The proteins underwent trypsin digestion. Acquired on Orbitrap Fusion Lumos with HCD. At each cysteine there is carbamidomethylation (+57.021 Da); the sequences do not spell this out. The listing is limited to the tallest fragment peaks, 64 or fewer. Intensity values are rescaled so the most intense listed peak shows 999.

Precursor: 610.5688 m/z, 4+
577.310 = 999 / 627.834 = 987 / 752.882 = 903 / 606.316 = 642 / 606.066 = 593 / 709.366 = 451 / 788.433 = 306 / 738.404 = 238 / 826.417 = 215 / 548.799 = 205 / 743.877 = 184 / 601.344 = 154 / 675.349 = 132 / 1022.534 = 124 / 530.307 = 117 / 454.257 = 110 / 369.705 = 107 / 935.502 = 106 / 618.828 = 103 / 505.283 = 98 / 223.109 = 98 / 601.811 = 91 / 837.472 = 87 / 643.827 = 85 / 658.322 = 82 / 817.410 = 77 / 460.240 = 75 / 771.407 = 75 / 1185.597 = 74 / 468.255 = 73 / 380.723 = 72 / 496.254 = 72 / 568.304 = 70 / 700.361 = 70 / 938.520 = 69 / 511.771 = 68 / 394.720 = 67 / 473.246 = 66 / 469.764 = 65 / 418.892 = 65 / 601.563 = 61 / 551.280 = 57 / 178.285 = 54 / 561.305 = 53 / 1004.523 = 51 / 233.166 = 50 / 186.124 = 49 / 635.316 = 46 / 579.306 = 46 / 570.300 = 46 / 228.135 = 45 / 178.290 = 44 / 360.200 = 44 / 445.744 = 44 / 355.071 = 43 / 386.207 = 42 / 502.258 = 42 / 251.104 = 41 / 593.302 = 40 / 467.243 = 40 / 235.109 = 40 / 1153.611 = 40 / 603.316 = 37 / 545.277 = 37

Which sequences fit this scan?
GKDFLNLFSYTGSATVHAGLGGAR (99%)

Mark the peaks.
577.31 [y13²⁺] | 627.83 [y14²⁺] | 752.88 [y16²⁺] | 606.32 [precursor-NH3⁴⁺] | 606.07 [precursor-H2O⁴⁺] | 709.37 [y15²⁺] | 788.43 [b7] | 738.40 [y8] | 826.42 [y17²⁺] | 548.80 [y12²⁺] | 743.88 [y16-H2O²⁺] | 601.34 [y7] | 675.35 [b6] | 1022.53 [b9] | 530.31 [y6] | 369.71 [y8²⁺] | 935.50 [b8] | 618.83 [y14-H2O²⁺] | 505.28 [y11²⁺] | 223.11 [internal-SY-CO] | 837.47 [y9] | 643.83 [b11²⁺] | 658.32 [b6-NH3] | 817.41 [y17-H2O²⁺] | 771.41 [b7-NH3] | 1185.60 [b10] | 468.26 [b8²⁺] | 568.30 [y13-H2O²⁺] | 700.36 [y15-H2O²⁺] | 938.52 [y10] | 511.77 [b9²⁺] | 394.72 [b7²⁺] | 473.25 [y15³⁺] | 469.76 [y10²⁺] | 418.89 [y14³⁺] | 551.28 [y17³⁺] | 561.31 [b5] | 1004.52 [b9-H2O] | 186.12 [b2] | 635.32 [b11-NH3²⁺] | 228.14 [internal-LN] | 360.20 [y4] | 386.21 [b7-NH3²⁺] | 502.26 [y16³⁺] | 251.10 [internal-SY] | 593.30 [b10²⁺] | 235.11 [internal-FS] | 1153.61 [y13]

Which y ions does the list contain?
y4, y6, y7, y8, y9, y10, y11, y12, y13, y14, y15, y16 and y17.